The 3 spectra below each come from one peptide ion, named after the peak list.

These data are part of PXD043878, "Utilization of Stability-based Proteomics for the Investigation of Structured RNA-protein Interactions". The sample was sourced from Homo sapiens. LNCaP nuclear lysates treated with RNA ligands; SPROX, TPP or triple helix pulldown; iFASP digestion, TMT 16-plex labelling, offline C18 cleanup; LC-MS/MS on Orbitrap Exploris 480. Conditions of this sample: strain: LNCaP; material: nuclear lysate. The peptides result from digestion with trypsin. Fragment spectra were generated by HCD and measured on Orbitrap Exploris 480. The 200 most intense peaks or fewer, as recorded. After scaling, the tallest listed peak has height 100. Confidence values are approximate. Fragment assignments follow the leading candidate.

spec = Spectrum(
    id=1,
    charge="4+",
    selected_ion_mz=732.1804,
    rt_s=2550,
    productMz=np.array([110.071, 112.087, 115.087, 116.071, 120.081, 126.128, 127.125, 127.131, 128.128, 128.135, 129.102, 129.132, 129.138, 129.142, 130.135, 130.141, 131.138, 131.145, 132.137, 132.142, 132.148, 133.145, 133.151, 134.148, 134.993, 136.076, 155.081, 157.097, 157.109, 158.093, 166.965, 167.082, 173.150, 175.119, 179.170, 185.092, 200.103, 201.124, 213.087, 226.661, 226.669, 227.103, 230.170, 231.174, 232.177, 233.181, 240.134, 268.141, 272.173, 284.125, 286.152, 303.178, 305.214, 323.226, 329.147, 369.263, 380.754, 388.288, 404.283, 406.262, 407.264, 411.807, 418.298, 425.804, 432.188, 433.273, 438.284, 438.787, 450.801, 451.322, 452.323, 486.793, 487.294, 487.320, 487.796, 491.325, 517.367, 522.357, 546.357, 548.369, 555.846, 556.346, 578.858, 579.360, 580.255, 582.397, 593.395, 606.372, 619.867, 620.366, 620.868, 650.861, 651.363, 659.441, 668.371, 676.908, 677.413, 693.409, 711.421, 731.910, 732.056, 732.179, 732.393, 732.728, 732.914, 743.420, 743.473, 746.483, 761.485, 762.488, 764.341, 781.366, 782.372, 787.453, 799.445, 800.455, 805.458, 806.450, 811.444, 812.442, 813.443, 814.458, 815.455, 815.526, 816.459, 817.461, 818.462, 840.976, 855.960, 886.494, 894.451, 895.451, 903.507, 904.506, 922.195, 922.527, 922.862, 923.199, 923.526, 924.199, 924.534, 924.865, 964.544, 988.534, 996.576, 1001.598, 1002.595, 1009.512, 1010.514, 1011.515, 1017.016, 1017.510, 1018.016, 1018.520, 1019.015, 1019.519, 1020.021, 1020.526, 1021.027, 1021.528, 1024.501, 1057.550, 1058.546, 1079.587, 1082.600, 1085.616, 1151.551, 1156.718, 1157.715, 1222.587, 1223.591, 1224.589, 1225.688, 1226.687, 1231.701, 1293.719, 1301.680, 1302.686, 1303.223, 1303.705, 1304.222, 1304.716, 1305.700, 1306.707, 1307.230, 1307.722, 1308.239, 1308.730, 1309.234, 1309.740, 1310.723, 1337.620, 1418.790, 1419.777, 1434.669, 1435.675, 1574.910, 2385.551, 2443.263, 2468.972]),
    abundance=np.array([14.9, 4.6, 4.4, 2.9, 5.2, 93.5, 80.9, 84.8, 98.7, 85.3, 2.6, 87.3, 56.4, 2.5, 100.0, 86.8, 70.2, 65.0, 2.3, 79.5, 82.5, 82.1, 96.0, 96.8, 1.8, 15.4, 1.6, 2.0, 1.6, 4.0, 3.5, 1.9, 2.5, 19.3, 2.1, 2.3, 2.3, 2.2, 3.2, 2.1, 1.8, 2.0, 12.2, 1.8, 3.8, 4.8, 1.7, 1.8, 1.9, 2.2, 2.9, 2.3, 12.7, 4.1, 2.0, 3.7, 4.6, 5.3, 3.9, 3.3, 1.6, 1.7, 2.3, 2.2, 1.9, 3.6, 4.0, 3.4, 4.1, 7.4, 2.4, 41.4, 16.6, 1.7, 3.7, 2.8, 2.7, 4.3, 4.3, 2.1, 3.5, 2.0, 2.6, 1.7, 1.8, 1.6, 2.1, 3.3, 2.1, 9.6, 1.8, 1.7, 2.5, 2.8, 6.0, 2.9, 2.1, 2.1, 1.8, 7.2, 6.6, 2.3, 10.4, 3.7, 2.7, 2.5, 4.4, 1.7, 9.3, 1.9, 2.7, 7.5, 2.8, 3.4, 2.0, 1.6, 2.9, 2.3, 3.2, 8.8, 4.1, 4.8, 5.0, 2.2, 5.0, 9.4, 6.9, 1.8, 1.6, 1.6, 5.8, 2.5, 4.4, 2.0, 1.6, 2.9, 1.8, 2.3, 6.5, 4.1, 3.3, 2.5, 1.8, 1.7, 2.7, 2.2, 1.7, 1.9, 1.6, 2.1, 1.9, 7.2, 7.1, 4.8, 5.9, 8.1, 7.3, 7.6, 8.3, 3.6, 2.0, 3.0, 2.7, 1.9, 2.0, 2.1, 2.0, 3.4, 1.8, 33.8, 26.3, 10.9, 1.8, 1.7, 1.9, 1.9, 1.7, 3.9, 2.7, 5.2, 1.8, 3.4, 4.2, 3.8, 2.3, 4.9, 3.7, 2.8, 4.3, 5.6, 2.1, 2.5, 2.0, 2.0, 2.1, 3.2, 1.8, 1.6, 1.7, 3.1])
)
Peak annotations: y1 (451.322), y2 (522.357), y3 (593.395), y5 (761.485), y9 (1156.718), y9++ (578.858), y12++ (693.409), y14++ (787.453), b1++ (369.263), b2++ (425.804), b3++ (491.325), b4++ (555.846), b5++ (620.366), b6++ (676.908), b9++ (814.458), b7-H2O++ (711.421), b9-H2O++ (805.458), b10-H2O++ (840.976), p++++ (732.179), immonium R-NH3 (112.087), intact tag (305.214), reporter ion (126.128), reporter ion (127.125), reporter ion (127.131), reporter ion (128.128), reporter ion (128.135), reporter ion (129.132), reporter ion (129.138), reporter ion (129.142), reporter ion (130.135), reporter ion (130.141), reporter ion (131.138), reporter ion (131.145), reporter ion (132.137), reporter ion (132.142), reporter ion (132.148), reporter ion (133.145), reporter ion (133.151), reporter ion (134.148), y1 isotope (452.323), b4++ isotope (556.346), y9++ isotope (579.360), b5++ isotope (620.868), b6++ isotope (677.413), y5 isotope (762.488), y9 isotope (1157.715)
Putative IDs:
- [+304.2071]-K[+304.2071]LMEEISTSAAPAARPAAAK[+304.2071], 0.90
Formula: C110[13C]21H224N28[15N]6O37S
Error: -0.5 ppm
Explained intensity: 69%
Bond coverage: 13 of 19
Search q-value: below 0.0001

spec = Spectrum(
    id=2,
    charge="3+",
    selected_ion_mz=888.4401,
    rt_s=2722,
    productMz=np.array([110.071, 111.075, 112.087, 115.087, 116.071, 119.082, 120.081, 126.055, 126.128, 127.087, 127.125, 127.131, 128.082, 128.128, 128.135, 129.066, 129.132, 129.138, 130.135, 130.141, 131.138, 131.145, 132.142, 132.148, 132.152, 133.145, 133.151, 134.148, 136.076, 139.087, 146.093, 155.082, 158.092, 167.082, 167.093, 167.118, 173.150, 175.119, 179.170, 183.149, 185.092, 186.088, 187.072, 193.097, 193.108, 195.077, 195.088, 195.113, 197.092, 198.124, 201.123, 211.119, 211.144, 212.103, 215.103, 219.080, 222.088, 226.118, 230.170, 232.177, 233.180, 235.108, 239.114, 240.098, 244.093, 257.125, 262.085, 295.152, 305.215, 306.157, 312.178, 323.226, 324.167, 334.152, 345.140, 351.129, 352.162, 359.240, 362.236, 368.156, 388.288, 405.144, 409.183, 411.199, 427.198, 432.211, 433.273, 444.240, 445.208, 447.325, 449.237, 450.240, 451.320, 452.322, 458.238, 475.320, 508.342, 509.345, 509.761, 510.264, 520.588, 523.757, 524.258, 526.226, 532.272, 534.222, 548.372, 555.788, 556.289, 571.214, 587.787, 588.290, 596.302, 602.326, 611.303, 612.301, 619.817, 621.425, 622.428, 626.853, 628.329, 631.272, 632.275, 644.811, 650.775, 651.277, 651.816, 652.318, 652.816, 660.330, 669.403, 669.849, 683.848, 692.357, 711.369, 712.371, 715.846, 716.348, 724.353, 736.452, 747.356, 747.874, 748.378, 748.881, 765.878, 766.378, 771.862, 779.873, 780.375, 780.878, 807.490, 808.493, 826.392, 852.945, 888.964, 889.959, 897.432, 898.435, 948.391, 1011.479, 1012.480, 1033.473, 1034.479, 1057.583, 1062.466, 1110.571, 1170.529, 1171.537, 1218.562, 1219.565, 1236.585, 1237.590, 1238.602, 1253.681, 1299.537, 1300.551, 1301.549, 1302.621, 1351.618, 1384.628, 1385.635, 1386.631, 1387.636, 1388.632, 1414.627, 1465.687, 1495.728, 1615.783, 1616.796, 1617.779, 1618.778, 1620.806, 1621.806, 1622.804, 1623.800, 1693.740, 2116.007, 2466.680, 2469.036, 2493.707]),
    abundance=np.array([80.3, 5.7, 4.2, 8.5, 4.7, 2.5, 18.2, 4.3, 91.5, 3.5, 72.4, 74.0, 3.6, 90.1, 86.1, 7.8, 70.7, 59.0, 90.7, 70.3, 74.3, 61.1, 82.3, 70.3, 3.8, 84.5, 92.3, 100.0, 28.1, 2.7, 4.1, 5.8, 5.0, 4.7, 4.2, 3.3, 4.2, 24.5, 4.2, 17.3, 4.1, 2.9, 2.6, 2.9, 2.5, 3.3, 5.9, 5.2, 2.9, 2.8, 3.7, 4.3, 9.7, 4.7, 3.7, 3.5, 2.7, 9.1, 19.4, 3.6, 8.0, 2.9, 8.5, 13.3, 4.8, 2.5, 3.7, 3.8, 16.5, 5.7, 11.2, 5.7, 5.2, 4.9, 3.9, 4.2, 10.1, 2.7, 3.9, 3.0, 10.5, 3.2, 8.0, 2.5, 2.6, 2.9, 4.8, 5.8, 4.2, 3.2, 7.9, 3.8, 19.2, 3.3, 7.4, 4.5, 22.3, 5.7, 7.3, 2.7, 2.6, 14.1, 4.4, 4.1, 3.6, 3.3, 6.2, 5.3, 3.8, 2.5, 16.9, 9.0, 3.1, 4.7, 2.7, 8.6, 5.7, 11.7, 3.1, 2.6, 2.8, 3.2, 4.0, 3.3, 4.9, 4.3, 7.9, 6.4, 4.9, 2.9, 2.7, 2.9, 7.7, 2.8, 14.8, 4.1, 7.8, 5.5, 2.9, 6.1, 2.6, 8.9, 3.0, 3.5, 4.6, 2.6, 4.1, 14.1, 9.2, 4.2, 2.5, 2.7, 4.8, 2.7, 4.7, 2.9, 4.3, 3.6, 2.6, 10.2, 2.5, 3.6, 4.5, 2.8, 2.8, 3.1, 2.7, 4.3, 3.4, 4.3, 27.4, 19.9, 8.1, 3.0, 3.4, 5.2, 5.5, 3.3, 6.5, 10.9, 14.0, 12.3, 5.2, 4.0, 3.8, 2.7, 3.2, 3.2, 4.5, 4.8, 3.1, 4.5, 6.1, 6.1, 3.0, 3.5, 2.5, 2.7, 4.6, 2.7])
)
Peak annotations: y1 (451.320), y2 (508.342), y3 (621.425), y4 (736.452), y5 (807.490), y7 (1057.583), b2 (215.103), b3 (352.162), b4 (409.183), b12 (1299.537), b2-H2O (197.092), b3-H2O (334.152), a3 (324.167), internal PPSY (445.208), internal PSYAD (534.222), internal PPSYAD (631.272), immonium H (110.071), immonium R-NH3 (112.087), immonium Y (136.076), intact tag (305.215), reporter ion (126.128), reporter ion (127.125), reporter ion (127.131), reporter ion (128.128), reporter ion (128.135), reporter ion (129.132), reporter ion (129.138), reporter ion (130.135), reporter ion (130.141), reporter ion (131.138), reporter ion (131.145), reporter ion (132.142), reporter ion (132.148), reporter ion (132.152), reporter ion (133.145), reporter ion (133.151), reporter ion (134.148), immonium H isotope (111.075), y1 isotope (452.322), y2 isotope (509.345), y3 isotope (622.428), b12 isotope (1300.551), b12 2nd isotope (1301.549)
Putative IDs:
- [+42.0106]-ATHGQTCARPMCIPPSYADLGK[+304.2071], 0.90
Formula: C108[13C]7H184N30[15N]2O34S3
Error: -0.2 ppm
Explained intensity: 64%
Bond coverage: 10 of 21
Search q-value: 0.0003

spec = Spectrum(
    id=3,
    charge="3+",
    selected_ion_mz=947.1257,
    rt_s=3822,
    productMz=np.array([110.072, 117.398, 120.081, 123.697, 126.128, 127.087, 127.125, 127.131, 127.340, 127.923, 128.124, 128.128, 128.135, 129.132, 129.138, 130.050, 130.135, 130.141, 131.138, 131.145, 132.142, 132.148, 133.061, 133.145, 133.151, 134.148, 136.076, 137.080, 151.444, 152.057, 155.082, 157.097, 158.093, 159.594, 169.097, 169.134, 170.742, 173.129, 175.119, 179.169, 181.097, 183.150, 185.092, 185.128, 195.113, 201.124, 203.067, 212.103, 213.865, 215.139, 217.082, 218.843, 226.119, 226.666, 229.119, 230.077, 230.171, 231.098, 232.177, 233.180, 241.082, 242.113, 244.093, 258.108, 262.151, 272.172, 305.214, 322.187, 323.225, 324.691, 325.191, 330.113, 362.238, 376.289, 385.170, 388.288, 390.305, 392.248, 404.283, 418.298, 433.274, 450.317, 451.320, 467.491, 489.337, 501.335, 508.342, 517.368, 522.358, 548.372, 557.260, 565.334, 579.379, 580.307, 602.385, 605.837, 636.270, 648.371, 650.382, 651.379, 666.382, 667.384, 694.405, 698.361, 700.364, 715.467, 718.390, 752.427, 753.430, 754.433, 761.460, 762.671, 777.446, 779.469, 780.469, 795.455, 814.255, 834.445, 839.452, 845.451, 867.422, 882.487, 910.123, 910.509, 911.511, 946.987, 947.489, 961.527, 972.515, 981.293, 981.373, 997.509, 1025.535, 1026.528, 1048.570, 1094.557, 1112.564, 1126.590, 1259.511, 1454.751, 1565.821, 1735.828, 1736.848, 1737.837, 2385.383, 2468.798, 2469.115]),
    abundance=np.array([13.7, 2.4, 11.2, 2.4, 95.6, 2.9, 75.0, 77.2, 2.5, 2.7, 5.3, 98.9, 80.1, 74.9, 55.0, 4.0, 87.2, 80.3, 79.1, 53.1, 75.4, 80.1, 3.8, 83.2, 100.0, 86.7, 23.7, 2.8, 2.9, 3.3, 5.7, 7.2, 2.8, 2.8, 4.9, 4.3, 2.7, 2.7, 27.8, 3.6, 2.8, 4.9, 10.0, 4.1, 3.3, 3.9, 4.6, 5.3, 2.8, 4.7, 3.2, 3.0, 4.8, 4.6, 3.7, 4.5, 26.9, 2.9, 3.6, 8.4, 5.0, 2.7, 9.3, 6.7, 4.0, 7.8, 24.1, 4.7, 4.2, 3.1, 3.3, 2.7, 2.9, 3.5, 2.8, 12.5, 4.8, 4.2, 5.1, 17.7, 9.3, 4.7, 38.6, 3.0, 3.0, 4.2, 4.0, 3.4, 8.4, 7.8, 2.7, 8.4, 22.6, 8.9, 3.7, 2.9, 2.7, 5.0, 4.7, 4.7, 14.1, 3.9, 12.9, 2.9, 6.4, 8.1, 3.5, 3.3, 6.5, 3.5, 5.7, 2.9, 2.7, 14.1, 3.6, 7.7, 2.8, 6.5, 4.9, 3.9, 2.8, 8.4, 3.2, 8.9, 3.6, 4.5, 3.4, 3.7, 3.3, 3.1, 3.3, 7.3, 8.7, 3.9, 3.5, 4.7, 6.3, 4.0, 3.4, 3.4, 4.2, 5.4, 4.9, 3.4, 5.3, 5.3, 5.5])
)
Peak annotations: y1 (451.320), y2 (522.358), y3 (579.379), y4 (694.405), y5 (795.455), y6 (882.487), y7 (997.509), b1 (418.298), b2 (565.334), b3 (666.382), b4 (779.469), b5 (910.509), b6 (1025.535), b7 (1112.564), y5-H2O (777.446), b2-CH4SO (501.335), b3-CH4SO (602.385), b3-H2O (648.371), b4-CH4SO (715.467), b4-H2O (761.460), b7-CH4SO (1048.570), b7-H2O (1094.557), a1 (390.305), internal DGA (244.093), intact tag (305.214), reporter ion (126.128), reporter ion (127.125), reporter ion (127.131), reporter ion (128.124), reporter ion (128.128), reporter ion (128.135), reporter ion (129.132), reporter ion (129.138), reporter ion (130.135), reporter ion (130.141), reporter ion (131.138), reporter ion (131.145), reporter ion (132.142), reporter ion (132.148), reporter ion (133.145), reporter ion (133.151), reporter ion (134.148), b3 isotope (667.384), b4 isotope (780.469), b5 isotope (911.511)
Putative IDs:
- [+304.2071]-LM[+15.9949]TIMDSMNDQELDSTDGAK[+304.2071], 0.99
Formula: C104[13C]14H197N25[15N]4O44S3
Error: -1.0 ppm
Explained intensity: 75%
Bond coverage: 14 of 19
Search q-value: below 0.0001